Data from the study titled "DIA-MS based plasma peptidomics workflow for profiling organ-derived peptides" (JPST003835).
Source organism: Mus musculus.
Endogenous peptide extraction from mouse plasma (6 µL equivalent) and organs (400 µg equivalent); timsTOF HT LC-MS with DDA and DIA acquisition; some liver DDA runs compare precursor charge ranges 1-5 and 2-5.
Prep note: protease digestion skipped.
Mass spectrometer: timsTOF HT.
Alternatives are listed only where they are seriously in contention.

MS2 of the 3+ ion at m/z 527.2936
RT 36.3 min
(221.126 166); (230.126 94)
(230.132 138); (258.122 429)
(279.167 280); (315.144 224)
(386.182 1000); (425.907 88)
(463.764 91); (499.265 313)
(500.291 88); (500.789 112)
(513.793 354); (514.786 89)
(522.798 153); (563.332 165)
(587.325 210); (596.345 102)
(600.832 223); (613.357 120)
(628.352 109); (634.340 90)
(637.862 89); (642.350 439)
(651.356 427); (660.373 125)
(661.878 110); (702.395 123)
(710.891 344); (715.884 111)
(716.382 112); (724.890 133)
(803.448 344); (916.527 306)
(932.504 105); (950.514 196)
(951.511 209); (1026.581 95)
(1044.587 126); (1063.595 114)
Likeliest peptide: AWQIGKKGTVMTFL
Estimated confidence: probable, 90%
PTMs: none | Mass error: -0.2 ppm | Intensity explained: 49% | Backbone bonds with an ion: 6 of 13 | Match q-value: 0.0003 | From protein: D-dopachrome decarboxylase (Ddt, O35215) | Protein's organism: Mus musculus | Observed mass: 1578.859 Da
What each peak is:
- y2, 279.167
- y12^2, 661.878
- b2, 258.122
- b3, 386.182
- b4, 499.265
- b11^2, 600.832
- b12^2, 651.356
- b13^2, 724.890
- y10-H2O, 1063.595
- b12-H2O^2, 642.350
- b13-H2O^2, 715.884
- b13-NH3^2, 716.382
- a2, 230.126
- int(WQ), 315.144